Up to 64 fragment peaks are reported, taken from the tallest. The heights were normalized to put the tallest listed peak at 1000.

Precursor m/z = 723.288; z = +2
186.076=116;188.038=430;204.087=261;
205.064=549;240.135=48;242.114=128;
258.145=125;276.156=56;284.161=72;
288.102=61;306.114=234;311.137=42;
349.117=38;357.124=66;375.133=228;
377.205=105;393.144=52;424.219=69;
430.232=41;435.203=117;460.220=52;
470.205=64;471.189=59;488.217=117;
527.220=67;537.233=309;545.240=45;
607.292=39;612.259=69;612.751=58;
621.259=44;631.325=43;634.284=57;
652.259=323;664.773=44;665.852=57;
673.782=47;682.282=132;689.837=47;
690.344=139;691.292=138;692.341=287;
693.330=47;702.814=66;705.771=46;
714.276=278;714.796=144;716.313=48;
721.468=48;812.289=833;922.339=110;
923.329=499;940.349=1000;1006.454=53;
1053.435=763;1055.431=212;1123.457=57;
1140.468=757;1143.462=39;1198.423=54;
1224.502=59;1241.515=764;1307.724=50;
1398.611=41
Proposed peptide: GM[Oxidation]TSLQC[Carbamidomethyl]DC[Carbamidomethyl]TEK
Chance of being right: 0.99
PTMs: oxidation on M2, carbamidomethylation on C7 and carbamidomethylation on C9 | Molecular formula: C54H92N16O24S3 | Theoretical neutral mass: 1444.5633 Da | Matched intensity: 70% | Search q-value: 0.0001 | Taxon: Homo sapiens | Neutral mass: 1444.561 Da
Assignments: 276.156 = y2 | 377.205 = y3 | 537.233 = y4 | 652.259 = y5 | 812.289 = y6 | 940.349 = y7 | 1053.435 = y8 | 527.220 = y8++ | 1140.468 = y9 | 1241.515 = y10 | 621.259 = y10++ | 205.064 = b2 | 306.114 = b3 | 393.144 = b4 | 634.284 = b6 | 258.145 = y2-H2O | 922.339 = y7-H2O | 923.329 = y7-NH3 | 612.259 = y10-H2O++ | 612.751 = y10-NH3++ | 242.114 = b3-CH4SO | 288.102 = b3-H2O | 375.133 = b4-H2O | 488.217 = b5-H2O | 691.292 = p-CH4SO++ | 714.276 = p-H2O++ | 430.232 = TSLQ internal

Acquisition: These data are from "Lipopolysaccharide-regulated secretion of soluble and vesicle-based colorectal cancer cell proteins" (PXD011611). The sample was sourced from Homo sapiens. Recorded for this sample: health: colorectal cancer. The enzyme used for digestion was trypsin. The fragmentation method was HCD, and the measurements were made on Q Exactive.